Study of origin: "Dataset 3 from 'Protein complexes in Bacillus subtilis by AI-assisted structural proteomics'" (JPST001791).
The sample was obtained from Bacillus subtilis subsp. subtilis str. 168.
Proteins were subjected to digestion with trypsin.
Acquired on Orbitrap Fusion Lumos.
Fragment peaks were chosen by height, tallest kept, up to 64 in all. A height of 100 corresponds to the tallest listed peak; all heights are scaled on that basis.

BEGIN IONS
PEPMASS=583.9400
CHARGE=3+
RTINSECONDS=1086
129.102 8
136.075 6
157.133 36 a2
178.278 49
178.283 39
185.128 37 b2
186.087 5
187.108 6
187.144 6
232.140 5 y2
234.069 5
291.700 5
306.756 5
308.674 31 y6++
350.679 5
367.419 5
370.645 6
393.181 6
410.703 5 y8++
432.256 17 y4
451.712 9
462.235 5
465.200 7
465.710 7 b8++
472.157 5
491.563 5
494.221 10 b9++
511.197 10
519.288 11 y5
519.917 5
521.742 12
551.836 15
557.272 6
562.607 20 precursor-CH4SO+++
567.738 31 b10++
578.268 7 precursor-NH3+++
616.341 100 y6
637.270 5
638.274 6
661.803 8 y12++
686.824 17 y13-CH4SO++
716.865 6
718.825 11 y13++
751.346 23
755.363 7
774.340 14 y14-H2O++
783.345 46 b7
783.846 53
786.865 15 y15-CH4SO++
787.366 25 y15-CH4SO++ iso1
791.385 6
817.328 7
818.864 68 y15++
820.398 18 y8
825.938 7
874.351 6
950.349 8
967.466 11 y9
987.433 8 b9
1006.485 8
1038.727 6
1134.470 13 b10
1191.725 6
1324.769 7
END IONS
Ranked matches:
#1 IAENM[Oxidation]HAFGM[Oxidation]PSTVGR 99%
PTMs: oxidation on M5 and oxidation on M10
Error: +0.4 ppm
Matched intensity: 59%
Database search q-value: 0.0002
From protein: Putative HTH-type transcriptional regulator YvaV (yvaV, C0SPB8)
Species: Bacillus subtilis
Order not fixed by the main ion series: M5-A7, T13-V14, G15-R16